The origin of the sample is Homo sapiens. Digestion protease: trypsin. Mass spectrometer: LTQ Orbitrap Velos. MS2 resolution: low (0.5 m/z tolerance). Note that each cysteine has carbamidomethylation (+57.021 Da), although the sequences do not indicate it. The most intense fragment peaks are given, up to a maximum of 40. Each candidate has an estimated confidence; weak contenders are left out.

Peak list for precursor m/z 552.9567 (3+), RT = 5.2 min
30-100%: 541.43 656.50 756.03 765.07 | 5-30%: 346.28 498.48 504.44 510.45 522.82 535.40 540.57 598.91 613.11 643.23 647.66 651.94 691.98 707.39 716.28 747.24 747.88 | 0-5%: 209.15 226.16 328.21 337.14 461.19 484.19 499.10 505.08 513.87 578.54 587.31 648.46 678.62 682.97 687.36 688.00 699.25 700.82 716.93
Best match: KPEEESPRKDDAKK - 99%
Formula: C69H117N21O26
Monoisotopic mass: 1655.8479 Da
Share of listed intensity explained: 79%
Cleavages seen: 10 of 13
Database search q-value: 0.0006
Protein: Nuclear autoantigenic sperm protein (NASP, P49321)
Neutral mass: 1655.848 Da
Peak assignments: 756.03 b13++, 765.07 y13++, 656.50 b11++, 541.43 b9++, 504.44 b13+++ or y13-H2O+++, 691.98 b12++, 747.24 b13-H2O++ or b13-NH3++, 510.45 y13+++, 647.66 b11-H2O++ or b11-NH3++, 522.82 y9++, 651.94 y11++, 598.91 b10++, 346.28 y3, 587.31 y10++, 461.19 y4, 687.36 y6-NH3, 328.21 y3-H2O, 484.19 b4, 226.16 b2, 209.15 b2-NH3